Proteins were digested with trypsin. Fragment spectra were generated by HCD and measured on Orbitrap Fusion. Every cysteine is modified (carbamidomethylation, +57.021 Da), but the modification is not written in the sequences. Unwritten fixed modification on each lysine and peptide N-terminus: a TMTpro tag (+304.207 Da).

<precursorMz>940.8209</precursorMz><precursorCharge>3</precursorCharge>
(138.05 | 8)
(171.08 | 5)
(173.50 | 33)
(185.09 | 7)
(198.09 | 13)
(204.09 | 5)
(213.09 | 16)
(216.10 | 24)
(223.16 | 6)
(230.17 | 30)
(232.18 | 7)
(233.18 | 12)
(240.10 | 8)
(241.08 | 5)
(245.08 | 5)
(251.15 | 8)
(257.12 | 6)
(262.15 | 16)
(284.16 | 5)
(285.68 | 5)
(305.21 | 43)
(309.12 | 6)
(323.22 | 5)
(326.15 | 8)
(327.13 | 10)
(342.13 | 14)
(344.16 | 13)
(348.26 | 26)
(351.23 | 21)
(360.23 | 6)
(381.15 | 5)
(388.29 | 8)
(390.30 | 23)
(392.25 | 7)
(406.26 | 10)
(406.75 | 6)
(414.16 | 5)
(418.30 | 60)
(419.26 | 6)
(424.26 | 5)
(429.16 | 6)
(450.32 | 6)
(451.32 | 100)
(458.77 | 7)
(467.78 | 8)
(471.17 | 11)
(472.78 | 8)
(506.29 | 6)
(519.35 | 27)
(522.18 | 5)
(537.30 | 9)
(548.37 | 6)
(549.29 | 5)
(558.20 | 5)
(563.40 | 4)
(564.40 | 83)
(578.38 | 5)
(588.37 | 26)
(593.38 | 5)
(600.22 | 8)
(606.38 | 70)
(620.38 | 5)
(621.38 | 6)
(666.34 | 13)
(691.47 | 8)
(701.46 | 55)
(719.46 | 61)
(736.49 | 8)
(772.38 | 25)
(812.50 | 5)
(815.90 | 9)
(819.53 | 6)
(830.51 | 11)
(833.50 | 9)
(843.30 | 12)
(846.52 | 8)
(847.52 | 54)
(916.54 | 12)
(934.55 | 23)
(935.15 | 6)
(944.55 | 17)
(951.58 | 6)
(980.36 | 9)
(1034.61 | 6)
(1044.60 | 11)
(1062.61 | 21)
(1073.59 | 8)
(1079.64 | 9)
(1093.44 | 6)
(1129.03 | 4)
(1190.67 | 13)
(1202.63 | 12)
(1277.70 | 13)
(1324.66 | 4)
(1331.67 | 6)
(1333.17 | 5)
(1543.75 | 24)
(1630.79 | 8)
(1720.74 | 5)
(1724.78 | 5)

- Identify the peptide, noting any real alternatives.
  ITSLQSQQSPDEEENEHLK (99%)

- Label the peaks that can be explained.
  451.32 is y1, 564.40 is y2, 701.46 is y3, 351.23 is y3++, 830.51 is y4, 944.55 is y5, 472.78 is y5++, 1073.59 is y6, 537.30 is y6++, 1202.63 is y7, 1331.67 is y8, 666.34 is y8++, 1543.75 is y10, 772.38 is y10++, 1630.79 is y11, 815.90 is y11++, 418.30 is b1, 519.35 is b2, 606.38 is b3, 719.46 is b4, 847.52 is b5, 934.55 is b6, 1062.61 is b7, 1190.67 is b8, 1277.70 is b9, 1129.03 is b17++, 812.50 is y4-H2O, 406.75 is y4-H2O++, 588.37 is b3-H2O, 916.54 is b6-H2O, 1044.60 is b7-H2O, 390.30 is a1, 578.38 is a3, 691.47 is a4, 819.53 is a5, 1034.61 is a7, 935.15 is prec-NH3+++, 185.09 is int SP, 198.09 is int QS-H2O, 213.09 is int PD, 216.10 is int QS, 223.16 is int HL-CO, 245.08 is int DE, 251.15 is int HL, 257.12 is int QQ, 326.15 is int QSQ-H2O, 342.13 is int PDE, 344.16 is int QSQ, 381.15 is int NEH, 429.16 is int SPDE, 471.17 is int PDEE, 600.22 is int PDEEE, 305.21 is intact tag

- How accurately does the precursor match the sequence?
  With a calculated m/z of 940.8218, the error comes to -0.9 ppm.

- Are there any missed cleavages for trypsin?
  None.

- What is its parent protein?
  Cerebellar degeneration-related protein 2 (Cdr2, A0A8I6GL37), residues 245 to 263.